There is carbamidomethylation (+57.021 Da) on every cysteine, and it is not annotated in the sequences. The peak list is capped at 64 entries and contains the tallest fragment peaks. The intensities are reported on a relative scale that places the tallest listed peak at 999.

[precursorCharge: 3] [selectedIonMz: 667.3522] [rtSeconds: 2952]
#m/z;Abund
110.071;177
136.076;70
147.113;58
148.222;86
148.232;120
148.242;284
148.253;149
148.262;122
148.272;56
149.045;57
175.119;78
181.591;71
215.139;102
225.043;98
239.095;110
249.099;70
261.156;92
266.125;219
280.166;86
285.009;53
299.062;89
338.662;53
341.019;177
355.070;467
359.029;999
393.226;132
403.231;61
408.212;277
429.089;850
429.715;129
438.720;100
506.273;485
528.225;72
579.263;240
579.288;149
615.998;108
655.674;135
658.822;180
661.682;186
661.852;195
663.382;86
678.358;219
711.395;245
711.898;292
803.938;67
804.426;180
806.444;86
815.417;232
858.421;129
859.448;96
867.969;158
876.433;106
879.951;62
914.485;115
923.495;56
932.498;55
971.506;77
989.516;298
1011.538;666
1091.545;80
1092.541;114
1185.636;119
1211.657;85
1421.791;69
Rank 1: HQQGQPLSLPVHVADAFR
P(correct): 99%
Other possibilities: nothing close
Explained intensity: 46%
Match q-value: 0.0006
Precursor neutral mass: 1999.035 Da
Order not shown by the fragments: H1-Q2, G4-Q5, A14-D15, A16-F17
Assignments: y1 (175.119), y3 (393.226), y5 (579.288), y6 (678.358), y7 (815.417), y7^2 (408.212), y8 (914.485), y9 (1011.538), y9^2 (506.273), y11 (1211.657), y15^2 (803.938), y16^2 (867.969), b2 (266.125), b5 (579.263), b6^2 (338.662), b8 (876.433), b8^2 (438.720), b9 (989.516), b11 (1185.636), b12^2 (661.852), b15^2 (804.426), y16-NH3^2 (859.448), b2-NH3 (249.099), b8-H2O (858.421), b8-H2O^2 (429.715), b9-H2O (971.506), prec-NH3^3 (661.682), Imm-H (110.071)

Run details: The protein sample was treated with trypsin for digestion. Measurements were performed with Orbitrap Eclipse as the instrument.